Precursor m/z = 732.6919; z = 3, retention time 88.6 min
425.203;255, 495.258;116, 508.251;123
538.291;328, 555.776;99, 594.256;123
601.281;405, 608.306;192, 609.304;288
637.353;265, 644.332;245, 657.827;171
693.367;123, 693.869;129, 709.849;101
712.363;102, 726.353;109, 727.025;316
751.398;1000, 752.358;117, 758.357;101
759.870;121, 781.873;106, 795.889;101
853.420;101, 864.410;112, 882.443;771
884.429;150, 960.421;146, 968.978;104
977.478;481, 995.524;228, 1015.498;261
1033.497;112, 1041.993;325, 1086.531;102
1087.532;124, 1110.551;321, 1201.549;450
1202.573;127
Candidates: {"LEEVHPFYADLMNVLYDK": "almost certain, 99%"}
Calculated mass: 2195.0609 Da; Explained intensity: 73%; Neutral mass: 2195.054 Da; Stretches of unproven order: E3-H5, P6-Y8, Y16-K18
Fragment ions:
425.203  y3
538.291  y4
637.353  y5
751.398  y6
882.443  y7
995.524  y8
1110.551  y9
555.776  y9++
977.478  y16++
1041.993  y17++
608.306  b5
1015.498  b8
508.251  b8++
1086.531  b9
1201.549  b10
601.281  b10++
657.827  b11++
968.978  y16-NH3++
1033.497  y17-NH3++
727.025  precursor-NH3+++
594.256  int PFYAD
1087.532  b9 isotope

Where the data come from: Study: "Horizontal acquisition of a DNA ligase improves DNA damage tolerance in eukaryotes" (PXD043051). The material is from Adineta vaga. Experimental condition: material: whole animal soluble protein extract. Digestion protease: trypsin. The spectra were recorded on timsTOF Pro.